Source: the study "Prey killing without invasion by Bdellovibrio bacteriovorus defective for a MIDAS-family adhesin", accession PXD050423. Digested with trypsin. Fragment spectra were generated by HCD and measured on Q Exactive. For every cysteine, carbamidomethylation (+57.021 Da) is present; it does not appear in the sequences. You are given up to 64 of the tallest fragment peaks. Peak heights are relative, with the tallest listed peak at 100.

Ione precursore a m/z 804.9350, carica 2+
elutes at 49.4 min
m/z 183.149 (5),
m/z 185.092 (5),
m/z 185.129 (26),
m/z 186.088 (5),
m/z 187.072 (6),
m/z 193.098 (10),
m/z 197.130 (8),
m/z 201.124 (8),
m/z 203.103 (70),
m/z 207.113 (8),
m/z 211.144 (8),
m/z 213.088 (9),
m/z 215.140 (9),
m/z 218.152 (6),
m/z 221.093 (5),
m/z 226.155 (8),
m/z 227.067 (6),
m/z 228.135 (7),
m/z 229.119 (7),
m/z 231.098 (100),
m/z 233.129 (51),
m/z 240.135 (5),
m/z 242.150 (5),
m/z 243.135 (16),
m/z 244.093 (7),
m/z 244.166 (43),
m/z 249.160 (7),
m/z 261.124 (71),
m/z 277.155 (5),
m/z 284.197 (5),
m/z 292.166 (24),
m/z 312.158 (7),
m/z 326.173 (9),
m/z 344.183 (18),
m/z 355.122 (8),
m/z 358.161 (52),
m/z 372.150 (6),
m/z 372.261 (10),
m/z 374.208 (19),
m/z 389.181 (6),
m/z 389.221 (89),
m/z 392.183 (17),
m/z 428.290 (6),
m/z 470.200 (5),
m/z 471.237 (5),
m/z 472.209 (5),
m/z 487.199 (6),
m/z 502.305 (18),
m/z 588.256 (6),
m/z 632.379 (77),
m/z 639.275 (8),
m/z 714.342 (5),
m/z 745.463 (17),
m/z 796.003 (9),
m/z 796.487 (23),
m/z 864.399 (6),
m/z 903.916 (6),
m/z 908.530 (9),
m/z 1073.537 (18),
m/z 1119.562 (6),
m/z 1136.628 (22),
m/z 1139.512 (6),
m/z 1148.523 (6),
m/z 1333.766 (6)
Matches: {"TELEDLYLPYKPK": "90%"}
Elemental formula: C76H117N15O23
Order not shown by the fragments: T1-E2, P9-Y10, P12-K13
Peak labels: y2 +PK (244.166) | y3 +K (372.261) | y5 +PY (632.379) | y6 +L (745.463) | y7 +Y (908.530) | y9 +DL (1136.628) | b2 +TE (231.098) | b3 +L (344.183) | b5 +ED (588.256) | b7 +LY (864.399) | y2-H2O (226.155) | b2-H2O (213.088) | b3-H2O (326.173) | a2 (203.103) | int(LED) (358.161) | int(YLP) (374.208) | int(PYK) (389.221) | int(DLY) (392.183) | int(LPYK) (502.305)